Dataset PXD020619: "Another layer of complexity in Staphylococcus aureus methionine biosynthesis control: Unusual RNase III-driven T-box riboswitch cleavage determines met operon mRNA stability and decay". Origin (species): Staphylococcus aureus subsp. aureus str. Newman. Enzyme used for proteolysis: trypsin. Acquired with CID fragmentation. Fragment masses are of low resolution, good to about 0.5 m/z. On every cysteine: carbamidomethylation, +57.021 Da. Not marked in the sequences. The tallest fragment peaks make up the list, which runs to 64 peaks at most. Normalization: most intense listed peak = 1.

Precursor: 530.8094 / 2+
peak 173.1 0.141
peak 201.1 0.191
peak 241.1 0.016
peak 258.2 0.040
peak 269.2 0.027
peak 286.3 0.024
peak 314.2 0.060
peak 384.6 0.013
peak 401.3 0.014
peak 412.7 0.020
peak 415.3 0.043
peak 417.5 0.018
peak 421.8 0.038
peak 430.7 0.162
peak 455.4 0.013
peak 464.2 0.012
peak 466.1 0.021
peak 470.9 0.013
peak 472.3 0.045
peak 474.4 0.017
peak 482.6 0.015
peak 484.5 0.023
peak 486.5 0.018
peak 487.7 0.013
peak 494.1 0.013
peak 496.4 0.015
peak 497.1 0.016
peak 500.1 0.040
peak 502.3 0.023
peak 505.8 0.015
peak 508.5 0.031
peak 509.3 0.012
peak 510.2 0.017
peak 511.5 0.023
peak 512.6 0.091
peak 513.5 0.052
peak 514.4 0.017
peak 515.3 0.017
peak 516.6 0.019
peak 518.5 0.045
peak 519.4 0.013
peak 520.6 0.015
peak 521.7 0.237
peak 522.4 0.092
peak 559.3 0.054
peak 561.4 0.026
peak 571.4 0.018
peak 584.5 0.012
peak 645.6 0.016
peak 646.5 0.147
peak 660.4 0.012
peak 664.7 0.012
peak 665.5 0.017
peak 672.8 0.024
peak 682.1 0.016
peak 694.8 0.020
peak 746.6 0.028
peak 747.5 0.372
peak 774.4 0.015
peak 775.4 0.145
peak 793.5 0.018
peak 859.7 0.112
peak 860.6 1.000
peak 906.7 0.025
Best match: TVITSSGFIK(+8.01)
Chance of being right: 99%
Modifications: a heavy SILAC label on K10; Molecular formula: C42[13C]6H81N9[15N]2O15; Monoisotopic mass: 1059.6056 Da; Matched intensity: 69%; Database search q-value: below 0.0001; Protein match: Uncharacterized protein (NWMN_1278, A0A0H3K8J2); Location: 168-177; Precursor neutral mass: 1059.604 Da
Identified fragments: a2 at 173.1; b2 at 201.1; a3 at 286.3; b3 at 314.2; y8^2 at 430.7; y4 at 472.3; b5-18 at 484.5; b5 at 502.3; parent-18^2 at 521.7; y5 at 559.3; a6 at 561.4; y6 or b7 at 646.5; y7 at 747.5; b8-18 at 775.4; y8 at 860.6; b9 at 906.7